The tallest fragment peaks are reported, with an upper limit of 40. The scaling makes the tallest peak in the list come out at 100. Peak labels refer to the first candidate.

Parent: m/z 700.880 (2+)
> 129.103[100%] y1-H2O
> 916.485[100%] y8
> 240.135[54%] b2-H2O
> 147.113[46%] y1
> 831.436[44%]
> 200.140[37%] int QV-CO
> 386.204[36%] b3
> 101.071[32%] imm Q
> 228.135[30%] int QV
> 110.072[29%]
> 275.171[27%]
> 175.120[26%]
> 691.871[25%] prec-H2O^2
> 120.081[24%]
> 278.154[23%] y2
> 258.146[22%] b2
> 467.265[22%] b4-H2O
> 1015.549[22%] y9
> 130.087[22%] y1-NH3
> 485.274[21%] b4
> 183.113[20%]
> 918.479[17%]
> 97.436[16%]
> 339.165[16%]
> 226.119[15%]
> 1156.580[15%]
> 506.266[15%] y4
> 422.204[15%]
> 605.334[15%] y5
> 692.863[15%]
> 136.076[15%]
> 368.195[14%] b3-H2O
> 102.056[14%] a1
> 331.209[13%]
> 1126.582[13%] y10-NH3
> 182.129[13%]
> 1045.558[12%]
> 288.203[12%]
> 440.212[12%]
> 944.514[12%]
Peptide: EKQVPVDVVEMK
How sure: confident
Modified residues: none
Formula: C61H105N15O20S
Backbone bonds with an ion: 7 of 11
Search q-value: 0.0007
Protein match: Eukaryotic translation initiation factor 3 subunit B (Eif3b, Q8JZQ9)
Protein positions: 540-551
Neutral mass: 1399.745 Da
Order taken from the database: E1-K2, P5-D7, V9-E10

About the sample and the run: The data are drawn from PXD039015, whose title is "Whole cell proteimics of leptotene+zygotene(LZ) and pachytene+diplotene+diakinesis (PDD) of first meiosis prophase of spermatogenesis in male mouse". The sample originates from Mus musculus. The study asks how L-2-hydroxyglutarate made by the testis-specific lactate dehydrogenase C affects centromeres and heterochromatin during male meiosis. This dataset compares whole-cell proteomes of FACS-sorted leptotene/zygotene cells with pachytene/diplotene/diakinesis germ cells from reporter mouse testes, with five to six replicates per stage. enzyme=trypsin. Spectra from Q Exactive Plus, fragmentation method HCD.